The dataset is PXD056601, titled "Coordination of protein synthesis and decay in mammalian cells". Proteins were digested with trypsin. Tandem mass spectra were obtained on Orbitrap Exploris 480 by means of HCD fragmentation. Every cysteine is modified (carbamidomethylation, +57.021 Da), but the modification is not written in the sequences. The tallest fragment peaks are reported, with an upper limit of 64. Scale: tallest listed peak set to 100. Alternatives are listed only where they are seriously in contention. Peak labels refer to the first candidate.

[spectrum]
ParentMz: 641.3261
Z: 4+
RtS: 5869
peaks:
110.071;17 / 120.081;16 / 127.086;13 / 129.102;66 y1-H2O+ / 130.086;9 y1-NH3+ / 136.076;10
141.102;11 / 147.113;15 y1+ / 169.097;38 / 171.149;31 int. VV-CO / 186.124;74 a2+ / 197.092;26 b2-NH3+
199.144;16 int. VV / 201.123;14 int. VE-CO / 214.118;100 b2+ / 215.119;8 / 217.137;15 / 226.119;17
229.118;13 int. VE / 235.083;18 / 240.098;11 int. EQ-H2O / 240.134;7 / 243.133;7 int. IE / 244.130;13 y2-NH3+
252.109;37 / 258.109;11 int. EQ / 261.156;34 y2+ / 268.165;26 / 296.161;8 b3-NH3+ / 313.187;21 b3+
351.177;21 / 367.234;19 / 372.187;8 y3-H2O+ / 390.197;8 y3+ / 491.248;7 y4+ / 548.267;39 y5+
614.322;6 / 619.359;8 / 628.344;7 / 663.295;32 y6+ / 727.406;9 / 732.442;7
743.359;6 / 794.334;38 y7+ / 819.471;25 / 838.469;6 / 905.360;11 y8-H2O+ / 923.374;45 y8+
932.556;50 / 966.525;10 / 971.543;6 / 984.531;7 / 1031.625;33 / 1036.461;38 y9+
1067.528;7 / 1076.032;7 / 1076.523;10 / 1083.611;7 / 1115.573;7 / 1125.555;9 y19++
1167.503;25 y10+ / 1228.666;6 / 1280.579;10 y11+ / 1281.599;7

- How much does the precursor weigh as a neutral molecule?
  The expression (m/z − 1.00728) × 4 evaluates to 2561.275 Da.

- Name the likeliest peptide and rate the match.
  VNVVEQEKIDKLMIEMDGTENK (99%)

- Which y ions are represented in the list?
  y1, y2, y3, y4, y5, y6, y7, y8, y9, y10, y11 and y19.